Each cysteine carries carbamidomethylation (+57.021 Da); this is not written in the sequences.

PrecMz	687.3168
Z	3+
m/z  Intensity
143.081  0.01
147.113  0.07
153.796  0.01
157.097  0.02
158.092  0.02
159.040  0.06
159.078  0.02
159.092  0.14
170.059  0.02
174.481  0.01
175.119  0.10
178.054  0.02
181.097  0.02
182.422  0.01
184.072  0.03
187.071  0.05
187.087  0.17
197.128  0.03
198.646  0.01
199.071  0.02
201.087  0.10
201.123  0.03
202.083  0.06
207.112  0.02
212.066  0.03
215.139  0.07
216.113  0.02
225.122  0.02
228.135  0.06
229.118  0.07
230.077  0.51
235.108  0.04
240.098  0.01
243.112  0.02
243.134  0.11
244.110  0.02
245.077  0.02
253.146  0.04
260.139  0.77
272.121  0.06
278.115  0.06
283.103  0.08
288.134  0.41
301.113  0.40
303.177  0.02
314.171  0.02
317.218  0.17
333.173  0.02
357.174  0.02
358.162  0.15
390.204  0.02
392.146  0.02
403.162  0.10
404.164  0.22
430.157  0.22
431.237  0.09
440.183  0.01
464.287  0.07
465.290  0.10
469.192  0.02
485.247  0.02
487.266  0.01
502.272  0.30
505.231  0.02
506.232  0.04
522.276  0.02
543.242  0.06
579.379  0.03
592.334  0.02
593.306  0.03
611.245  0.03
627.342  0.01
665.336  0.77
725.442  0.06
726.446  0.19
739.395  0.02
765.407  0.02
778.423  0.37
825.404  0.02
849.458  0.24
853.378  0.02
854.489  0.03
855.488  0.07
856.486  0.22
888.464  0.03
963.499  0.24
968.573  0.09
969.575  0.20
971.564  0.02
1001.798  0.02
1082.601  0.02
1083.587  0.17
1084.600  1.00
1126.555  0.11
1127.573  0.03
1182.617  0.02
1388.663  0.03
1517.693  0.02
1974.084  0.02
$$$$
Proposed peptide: [+43.0058]-DAAELEDFYNALYAQQR
Certainty: 90%
Monoisotopic mass: 2058.9283 Da; Error: +0.1 ppm; Cleavages seen: 15 of 16; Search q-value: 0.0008
Ion assignments: 158.092 y1-NH3+; 159.040 b1+; 175.119 y1+; 202.083 a2+; 212.066 b2-H2O+; 230.077 b2+; 283.103 b3-H2O+; 301.113 b3+; 303.177 y2+; 314.171 internal AEL; 333.173 y5++; 358.162 internal LED; 392.146 internal EDF; 430.157 b4+; 431.237 y3+; 485.247 y4-NH3+; 502.272 y4+; 505.231 internal LEDF; 543.242 b5+; 665.336 y5+; 778.423 y6+; 849.458 y7+; 963.499 y8+; 1126.555 y9+; 1388.663 y11+; 1517.693 y12+

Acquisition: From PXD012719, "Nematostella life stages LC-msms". The sample was obtained from Nematostella vectensis. Cleaved with trypsin. The data come from Q Exactive. These are deconvoluted peaks, so an ion of higher charge, the precursor included, can appear at its 1+ m/z.